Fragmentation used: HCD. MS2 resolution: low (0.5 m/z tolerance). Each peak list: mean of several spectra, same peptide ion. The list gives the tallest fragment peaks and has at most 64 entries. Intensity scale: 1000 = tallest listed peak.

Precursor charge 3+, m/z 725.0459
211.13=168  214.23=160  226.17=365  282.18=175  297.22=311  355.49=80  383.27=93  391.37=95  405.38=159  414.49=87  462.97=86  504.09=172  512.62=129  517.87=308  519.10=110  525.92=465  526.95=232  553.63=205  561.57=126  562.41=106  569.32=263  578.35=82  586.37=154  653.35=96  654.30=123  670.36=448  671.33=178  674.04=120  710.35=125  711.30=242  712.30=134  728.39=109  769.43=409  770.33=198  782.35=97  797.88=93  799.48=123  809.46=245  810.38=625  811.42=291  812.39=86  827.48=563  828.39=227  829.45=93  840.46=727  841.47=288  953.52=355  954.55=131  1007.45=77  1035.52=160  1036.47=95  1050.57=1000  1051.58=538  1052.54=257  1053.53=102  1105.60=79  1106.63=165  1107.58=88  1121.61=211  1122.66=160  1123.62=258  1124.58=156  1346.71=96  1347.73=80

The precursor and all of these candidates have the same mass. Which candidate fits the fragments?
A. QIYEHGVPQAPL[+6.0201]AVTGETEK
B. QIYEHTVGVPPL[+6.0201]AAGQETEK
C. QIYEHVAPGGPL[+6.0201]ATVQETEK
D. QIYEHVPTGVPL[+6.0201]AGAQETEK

Best fit: A
Matched fragment ions of the b and y series: 19 for A, 5 for B, 10 for C and 6 for D.

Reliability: 99%
Fragment matches: a2 (214.23), y5^2 (282.18), b7^2 (414.49), b8^2 (462.97), y10^2 (525.92), y11^2 (561.57), b5-18 (653.35), b5-17 (654.30), b12^2 (670.36), y13^2 (674.04), b6-18 (710.35), b6-17 (711.30), b6-17+i (712.30), b6 (728.39), b7-18 (809.46), b7-17 (810.38), b7-17+i (811.42), b7 (827.48), b7+i (828.39), y9 (953.52), y9+i (954.55), b9-17 (1035.52), b9-17+i (1036.47), y10 (1050.57), y10+i (1051.58), b10-18 (1105.60), y11 (1121.61), y11+i (1122.66), b10 (1123.62), b10+i (1124.58), y13 (1346.71), y13+i (1347.73)